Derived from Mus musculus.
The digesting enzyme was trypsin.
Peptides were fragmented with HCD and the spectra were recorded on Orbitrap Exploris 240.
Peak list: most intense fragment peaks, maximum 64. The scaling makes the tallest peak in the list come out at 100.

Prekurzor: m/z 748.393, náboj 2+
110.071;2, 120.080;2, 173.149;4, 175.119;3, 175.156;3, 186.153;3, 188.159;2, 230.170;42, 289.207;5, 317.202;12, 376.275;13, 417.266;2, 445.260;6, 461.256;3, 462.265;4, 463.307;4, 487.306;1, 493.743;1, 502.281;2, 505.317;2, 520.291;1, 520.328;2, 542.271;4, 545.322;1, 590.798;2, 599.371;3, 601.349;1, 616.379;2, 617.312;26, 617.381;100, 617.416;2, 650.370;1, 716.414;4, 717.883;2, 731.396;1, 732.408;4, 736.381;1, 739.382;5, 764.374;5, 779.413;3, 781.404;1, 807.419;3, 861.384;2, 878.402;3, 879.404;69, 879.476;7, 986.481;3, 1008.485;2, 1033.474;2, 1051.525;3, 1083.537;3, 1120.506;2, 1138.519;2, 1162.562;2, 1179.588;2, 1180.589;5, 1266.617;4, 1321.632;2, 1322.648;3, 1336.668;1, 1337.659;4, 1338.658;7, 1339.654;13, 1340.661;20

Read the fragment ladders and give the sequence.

With a charge of 2+, the precursor at m/z 748.393 amounts to 1494.771 Da as a neutral molecule.

Reading the y ions from the C-terminus, with water plus a proton (19.018) as the start:
y1 376.275: +357.257 = K(+229.16)
y2 463.307: +87.032 = S
y3 520.328: +57.021 = G
y4 617.381: +97.053 = P
y5 732.408: +115.027 = D
y6 879.476: +147.068 = F
y8 1051.525: +172.049 = a gap that fits D + G (order open)
y9 1179.588: +128.063 = Q
MH+ - last y ion: 316.19 = S with the terminal +229.16

The b ions, taken from the N-terminus, build up from a proton (1.007):
b1 317.202: +316.195 = S with the terminal +229.16
b2 445.260: +128.058 = Q
b3 502.281: +57.021 = G
b4 617.312: +115.031 = D
b5 764.374: +147.062 = F
b6 879.404: +115.030 = D
b8 1033.474: +154.070 = a gap that fits G + P (order open)
b9 1120.506: +87.032 = S
Mass difference, last b ion to MH+ minus H2O: 357.26 = K(+229.16)

The assignment is [TMT6plex]-SQGDFDPGSK[TMT6plex], and calculation gives its mass as 1494.772 Da.

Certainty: almost certain
Assignments: Imm-F at 120.080, cleaved tag at 230.170, a1 at 289.207, b1 at 317.202, y1 at 376.275, a2 at 417.266, b2 at 445.260, y2 at 463.307, b3 at 502.281, y3 at 520.328, y4-18 at 599.371, b4 at 617.312, y4 at 617.381, y5 at 732.408, a5 at 736.381, prec-18^2 at 739.382, b5 at 764.374, b6-18 at 861.384, b6 at 879.404, y6 at 879.476, b8 at 1033.474, y8 at 1051.525, b9 at 1120.506, y9-17 at 1162.562, y9 at 1179.588